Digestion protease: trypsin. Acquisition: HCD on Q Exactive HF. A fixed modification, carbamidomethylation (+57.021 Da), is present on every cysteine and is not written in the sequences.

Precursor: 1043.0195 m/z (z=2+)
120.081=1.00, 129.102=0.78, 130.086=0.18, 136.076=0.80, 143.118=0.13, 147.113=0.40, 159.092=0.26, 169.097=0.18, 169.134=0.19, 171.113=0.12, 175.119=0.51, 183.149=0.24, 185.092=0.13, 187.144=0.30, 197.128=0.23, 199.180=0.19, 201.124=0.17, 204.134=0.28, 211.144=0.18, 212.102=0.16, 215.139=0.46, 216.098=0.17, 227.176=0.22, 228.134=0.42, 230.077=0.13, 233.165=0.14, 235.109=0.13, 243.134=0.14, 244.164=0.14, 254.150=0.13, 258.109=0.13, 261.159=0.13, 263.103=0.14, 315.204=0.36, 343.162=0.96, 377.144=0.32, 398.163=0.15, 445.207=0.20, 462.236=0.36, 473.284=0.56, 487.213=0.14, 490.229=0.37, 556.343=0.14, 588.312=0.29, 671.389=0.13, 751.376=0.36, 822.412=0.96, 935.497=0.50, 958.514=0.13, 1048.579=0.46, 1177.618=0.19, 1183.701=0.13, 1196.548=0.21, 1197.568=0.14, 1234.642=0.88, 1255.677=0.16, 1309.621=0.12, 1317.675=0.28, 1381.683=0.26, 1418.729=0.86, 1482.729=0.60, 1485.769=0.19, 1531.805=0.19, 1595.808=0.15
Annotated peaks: F immonium = 120.081 | Y immonium = 136.076 | y1 = 175.119 | IT-CO internal = 187.144 | IT-H2O internal = 197.128 | LI-CO internal = 199.180 | IT internal = 215.139 | LI internal = 227.176 | b2 = 228.134 | ND internal = 230.077 | FI-CO internal = 233.165 | AY internal = 235.109 | EL internal = 243.134 | FI internal = 261.159 | DF internal = 263.103 | b3 = 343.162 | NDF internal = 377.144 | a4 = 462.236 | y4 = 473.284 | b4 = 490.229 | y5 = 588.312 | y6 = 751.376 | y7 = 822.412 | y8 = 935.497 | y9 = 1048.579 | y10 = 1177.618 | y11 = 1234.642 | y12-CH4SO = 1317.675 | y12 = 1381.683 | y13-CH4SO = 1418.729 | y13 = 1482.729 | y14-CH4SO = 1531.805 | y14 = 1595.808
Top hit: LNDFITM[Oxidation]GELIAYDALNR - 99%
Modified residues: oxidation on M7
Chemical formula: C92H145N23O30S
Theoretical neutral mass: 2084.0248 Da
Backbone bonds with an ion: 14 of 17
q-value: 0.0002
Neutral mass: 2084.024 Da
Residues the ladder does not order: L1-N2, A15-N17